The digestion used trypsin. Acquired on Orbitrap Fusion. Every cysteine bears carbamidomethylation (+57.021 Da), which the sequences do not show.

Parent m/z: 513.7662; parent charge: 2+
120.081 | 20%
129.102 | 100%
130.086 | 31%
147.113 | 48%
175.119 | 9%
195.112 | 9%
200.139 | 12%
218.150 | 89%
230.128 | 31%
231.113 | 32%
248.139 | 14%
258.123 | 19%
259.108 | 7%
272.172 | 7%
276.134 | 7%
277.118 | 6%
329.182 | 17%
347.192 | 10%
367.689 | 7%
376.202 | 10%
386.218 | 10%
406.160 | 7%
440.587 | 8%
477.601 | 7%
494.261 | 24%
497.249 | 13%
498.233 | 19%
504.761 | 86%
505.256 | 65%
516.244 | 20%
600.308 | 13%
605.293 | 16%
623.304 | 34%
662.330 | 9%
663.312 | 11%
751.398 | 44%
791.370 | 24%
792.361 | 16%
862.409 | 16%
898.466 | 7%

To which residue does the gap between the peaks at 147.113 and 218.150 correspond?
Gap 71.037: alanine (A), residue mass 71.037.

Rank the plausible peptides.
QFKEFEAK (confidence 99%)

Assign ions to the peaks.
120.081 Imm-F; 129.102 y1-H2O; 130.086 y1-NH3; 147.113 y1; 200.139 y2-H2O; 218.150 y2; 248.139 a2; 258.123 b2-H2O; 259.108 b2-NH3; 276.134 b2; 277.118 internal EF; 329.182 y3-H2O; 347.192 y3; 367.689 y6-NH3++; 376.202 y6++; 386.218 b3-H2O; 406.160 internal EFE; 494.261 y4; 504.761 parent-H2O++; 505.256 parent-NH3++; 516.244 b4-NH3; 605.293 y5-H2O; 623.304 y5; 662.330 b5-H2O; 663.312 b5-NH3; 751.398 y6; 791.370 b6-H2O; 792.361 b6-NH3; 862.409 b7-H2O; 898.466 y7

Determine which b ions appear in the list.
b2.